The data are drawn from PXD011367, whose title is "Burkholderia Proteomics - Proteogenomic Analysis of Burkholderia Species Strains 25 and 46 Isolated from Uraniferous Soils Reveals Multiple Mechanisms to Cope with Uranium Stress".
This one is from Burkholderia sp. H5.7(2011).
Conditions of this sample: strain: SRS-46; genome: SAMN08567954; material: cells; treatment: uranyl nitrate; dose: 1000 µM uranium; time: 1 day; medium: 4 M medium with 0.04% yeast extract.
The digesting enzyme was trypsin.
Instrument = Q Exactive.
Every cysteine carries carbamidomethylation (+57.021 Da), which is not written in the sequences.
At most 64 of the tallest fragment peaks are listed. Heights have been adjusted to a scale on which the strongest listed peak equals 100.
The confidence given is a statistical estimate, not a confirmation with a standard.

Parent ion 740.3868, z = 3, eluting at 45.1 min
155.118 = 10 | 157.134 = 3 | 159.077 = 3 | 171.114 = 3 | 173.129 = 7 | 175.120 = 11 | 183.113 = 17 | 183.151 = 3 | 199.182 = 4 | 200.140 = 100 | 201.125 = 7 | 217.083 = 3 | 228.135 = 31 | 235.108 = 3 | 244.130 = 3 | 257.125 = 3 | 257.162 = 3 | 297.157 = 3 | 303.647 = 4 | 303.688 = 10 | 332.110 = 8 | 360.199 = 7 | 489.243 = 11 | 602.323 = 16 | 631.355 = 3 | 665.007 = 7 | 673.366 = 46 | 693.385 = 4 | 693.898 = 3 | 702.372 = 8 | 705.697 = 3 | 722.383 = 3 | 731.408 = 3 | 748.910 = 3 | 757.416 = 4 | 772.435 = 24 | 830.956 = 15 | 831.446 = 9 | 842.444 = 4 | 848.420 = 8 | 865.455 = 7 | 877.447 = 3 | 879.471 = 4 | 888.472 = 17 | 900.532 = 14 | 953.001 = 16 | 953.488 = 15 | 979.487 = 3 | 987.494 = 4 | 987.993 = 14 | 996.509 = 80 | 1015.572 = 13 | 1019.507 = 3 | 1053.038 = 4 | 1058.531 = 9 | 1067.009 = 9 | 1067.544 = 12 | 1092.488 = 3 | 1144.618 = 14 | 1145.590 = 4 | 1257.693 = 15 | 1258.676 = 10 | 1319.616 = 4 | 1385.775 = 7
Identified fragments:
y1: 175.120
y3: 360.199
y4: 489.243
y5: 602.323
y6: 673.366
y7: 772.435
y8: 900.532
y9: 1015.572
y10: 1144.618
y11: 1257.693
y12: 1385.775
y12(2+): 693.385
y13(2+): 757.416
y14(2+): 830.956
y15(2+): 888.472
y16(2+): 953.001
y17(2+): 996.509
y18(2+): 1053.038
y18(3+): 702.372
b2: 228.135
b11: 1319.616
b17(2+): 987.494
y13-17(2+): 748.910
y15-18(2+): 879.471
y17-17(2+): 987.993
b3-18: 297.157
b9-17: 1058.531
a2: 200.140
internal VA: 171.114
internal LS-28: 173.129
internal LS-18: 183.113
internal LS: 201.125
internal SE: 217.083
internal DK: 244.130
internal QK: 257.162
internal SED: 332.110
Best hit: NLSEDFQKLEDKVALQ[Deamidated]NAR
Reliability: 95%
Monoisotopic mass: 2218.1230 Da
Bond coverage: 18 of 18
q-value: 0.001
Stretches of unproven order: none